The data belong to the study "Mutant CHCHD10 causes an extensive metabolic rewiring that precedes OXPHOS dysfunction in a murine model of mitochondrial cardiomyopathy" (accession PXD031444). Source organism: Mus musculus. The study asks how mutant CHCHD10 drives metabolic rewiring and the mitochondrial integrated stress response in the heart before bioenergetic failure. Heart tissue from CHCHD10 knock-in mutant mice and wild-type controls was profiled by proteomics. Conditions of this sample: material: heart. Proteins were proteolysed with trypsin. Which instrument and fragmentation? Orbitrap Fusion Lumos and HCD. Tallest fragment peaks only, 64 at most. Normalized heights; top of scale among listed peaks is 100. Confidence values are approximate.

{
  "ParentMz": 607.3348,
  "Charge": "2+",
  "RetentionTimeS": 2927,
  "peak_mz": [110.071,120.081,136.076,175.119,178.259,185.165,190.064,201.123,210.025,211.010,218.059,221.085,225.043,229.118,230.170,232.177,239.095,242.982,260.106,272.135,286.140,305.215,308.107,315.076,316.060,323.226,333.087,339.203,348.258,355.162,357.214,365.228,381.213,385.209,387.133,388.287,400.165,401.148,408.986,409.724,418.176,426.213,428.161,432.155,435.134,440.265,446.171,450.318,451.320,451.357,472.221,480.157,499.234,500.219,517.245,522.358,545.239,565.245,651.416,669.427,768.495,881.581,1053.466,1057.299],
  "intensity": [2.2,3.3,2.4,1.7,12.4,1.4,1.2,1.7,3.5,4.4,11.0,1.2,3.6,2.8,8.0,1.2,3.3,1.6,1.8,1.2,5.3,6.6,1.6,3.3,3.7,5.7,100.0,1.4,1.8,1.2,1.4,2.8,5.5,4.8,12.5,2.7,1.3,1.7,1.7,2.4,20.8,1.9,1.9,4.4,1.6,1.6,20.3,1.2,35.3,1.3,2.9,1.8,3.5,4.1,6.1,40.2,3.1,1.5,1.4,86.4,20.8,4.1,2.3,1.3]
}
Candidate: C(+57.02)GDLVFAK(+304.21), 99%
PTMs: carbamidomethylation on C1 and a TMTpro tag on K8
Monoisotopic mass: 1212.6497 Da
Precursor error: +4.4 ppm
Share of listed intensity explained: 75%
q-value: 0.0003
From protein: Hepatoma-derived growth factor (Hdgf, P51859)
Protein positions: 12-19
Residues whose order the peaks leave open: C1-G2
Peak assignments: b3 (333.087); y3 (669.427); y2 (522.358); y1 (451.320); a4 (418.176); y4 (768.495); b4 (446.171); b2 (218.059); cleaved tag (305.215); a5 (517.245); GDL internal (286.140); GDLV internal (385.209); y5 (881.581); imm(F) (120.081); b3-H2O (315.076); b5 (545.239); DL internal (229.118); b4-H2O (428.161); DL-CO internal (201.123); y3-H2O (651.416); a2 (190.064)